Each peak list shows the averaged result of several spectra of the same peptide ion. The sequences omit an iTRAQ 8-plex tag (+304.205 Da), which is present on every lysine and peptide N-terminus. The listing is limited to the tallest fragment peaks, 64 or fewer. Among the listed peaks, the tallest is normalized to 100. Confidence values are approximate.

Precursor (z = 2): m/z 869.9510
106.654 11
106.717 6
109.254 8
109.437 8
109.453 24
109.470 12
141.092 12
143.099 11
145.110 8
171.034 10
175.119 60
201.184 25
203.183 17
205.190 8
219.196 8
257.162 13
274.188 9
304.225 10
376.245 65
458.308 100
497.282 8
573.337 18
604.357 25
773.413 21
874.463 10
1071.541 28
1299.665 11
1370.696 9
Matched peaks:
175.119 → y1
274.188 → y2
458.308 → y4
573.337 → y5
773.413 → y7
874.463 → y8
376.245 → b1
604.357 → b3
257.162 → y2-NH3
1071.541 → y10-CH4SO
1299.665 → y12-CH4SO
Assignment: ALDM(ox)NTAEDAIVR [very high, 99%]
Mods: oxidation on M4
Calculated mass: 1737.8874 Da
Explained intensity: 65%
Protein: Thiamine thiazole synthase, chloroplastic (THI1, Q38814)
Location: 259-271
Stretches of unproven order: L2-D3, M4-N5, A7-E8, A10-I11

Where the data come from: The sample is from Arabidopsis thaliana. Fragmentation by HCD.